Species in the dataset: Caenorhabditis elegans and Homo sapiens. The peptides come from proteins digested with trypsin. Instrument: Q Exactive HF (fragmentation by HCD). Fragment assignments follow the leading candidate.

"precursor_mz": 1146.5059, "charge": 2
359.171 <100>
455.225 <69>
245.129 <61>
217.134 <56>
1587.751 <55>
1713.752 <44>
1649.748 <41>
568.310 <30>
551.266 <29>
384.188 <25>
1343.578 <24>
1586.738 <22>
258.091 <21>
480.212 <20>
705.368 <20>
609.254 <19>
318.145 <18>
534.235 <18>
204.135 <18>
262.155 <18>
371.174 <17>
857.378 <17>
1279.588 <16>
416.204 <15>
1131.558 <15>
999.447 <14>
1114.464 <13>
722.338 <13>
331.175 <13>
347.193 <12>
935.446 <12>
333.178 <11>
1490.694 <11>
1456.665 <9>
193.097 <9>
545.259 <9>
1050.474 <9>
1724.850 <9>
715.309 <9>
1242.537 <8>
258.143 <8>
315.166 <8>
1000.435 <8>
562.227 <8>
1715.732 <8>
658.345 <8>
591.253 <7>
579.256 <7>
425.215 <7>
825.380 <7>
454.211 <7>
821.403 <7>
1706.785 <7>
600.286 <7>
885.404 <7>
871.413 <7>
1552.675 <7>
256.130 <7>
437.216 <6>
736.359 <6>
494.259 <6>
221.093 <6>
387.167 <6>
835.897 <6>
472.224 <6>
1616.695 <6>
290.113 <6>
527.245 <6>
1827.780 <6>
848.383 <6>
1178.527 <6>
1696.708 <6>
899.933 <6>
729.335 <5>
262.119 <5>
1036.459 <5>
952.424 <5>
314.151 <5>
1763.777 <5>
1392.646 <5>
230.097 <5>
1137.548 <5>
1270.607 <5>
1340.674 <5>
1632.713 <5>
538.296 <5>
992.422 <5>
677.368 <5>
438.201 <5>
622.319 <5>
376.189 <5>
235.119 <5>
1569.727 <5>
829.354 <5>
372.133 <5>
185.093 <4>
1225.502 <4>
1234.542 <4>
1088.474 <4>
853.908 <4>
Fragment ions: 204.135: y2; 333.178: y3; 480.212: y4; 609.254: y5; 722.338: y6; 885.404: y7; 999.447: y8; 1114.464: y9; 1242.537: y10; 1343.578: y11; 1456.665: y12; 1616.695: y13; 1713.752: y14; 857.378: y14++; 1827.780: y15; 1036.459: y17++; 221.093: b2; 318.145: b3; 579.256: b5; 1050.474: b9; 1178.527: b10; 315.166: y3-H2O; 545.259: y5-CH4SO; 591.253: y5-H2O; 658.345: y6-CH4SO; 821.403: y7-CH4SO; 935.446: y8-CH4SO; 1225.502: y10-NH3; 1279.588: y11-CH4SO; 1649.748: y14-CH4SO; 1696.708: y14-NH3; 825.380: y14-CH4SO++; 848.383: y14-H2O++; 562.227: b5-NH3; 1552.675: b13-H2O; 193.097: a2; 359.171: int PFN; 371.174: int PC(cam)L; 372.133: int NPC(cam); 472.224: int PC(cam)LT; 600.286: int PC(cam)LTQ; 715.309: int PC(cam)LTQD; 729.335: int PFNPC(cam)L
Peptide matches:
- GYPFNPC(cam)LTQDNYLEM(ox)EGK (confidence 99%)
Monoisotopic mass: 2290.9875 Da | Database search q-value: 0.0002 | Measured neutral mass: 2290.997 Da | Order not shown by the fragments: G1-Y2, G18-K19